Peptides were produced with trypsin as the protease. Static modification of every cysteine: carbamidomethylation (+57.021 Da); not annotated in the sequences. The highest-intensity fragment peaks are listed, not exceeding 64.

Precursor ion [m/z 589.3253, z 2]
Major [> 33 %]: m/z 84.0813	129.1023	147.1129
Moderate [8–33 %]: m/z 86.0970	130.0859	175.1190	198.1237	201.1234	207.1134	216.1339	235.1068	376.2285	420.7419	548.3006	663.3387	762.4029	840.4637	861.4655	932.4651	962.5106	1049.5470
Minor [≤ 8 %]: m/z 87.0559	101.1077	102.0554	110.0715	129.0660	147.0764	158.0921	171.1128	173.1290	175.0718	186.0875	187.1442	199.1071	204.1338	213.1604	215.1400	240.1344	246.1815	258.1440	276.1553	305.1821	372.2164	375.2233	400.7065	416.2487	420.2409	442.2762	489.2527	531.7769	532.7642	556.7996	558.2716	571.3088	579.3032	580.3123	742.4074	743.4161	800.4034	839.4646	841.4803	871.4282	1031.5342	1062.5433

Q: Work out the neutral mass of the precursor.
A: Applying (m/z − 1.00728) × 2 yields 1176.636 Da.

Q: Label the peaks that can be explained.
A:
* 84.0813 = immonium K-NH3
* 87.0559 = immonium N
* 101.1077 = a1
* 129.1023 = y1-H2O
* 130.0859 = y1-NH3
* 147.1129 = y1
* 198.1237 = b2-H2O
* 199.1071 = b2-NH3
* 216.1339 = b2
* 246.1815 = y2
* 400.7065 = b8-H2O²⁺
* 416.2487 = b4
* 548.3006 = y5
* 580.3123 = precursor-H2O²⁺
* 663.3387 = y6
* 762.4029 = y7
* 800.4034 = b8-H2O
* 861.4655 = y8
* 932.4651 = b9
* 962.5106 = y9
* 1031.5342 = b10
* 1049.5470 = y10

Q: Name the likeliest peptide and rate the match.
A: KSTVVDSTNVK - very strong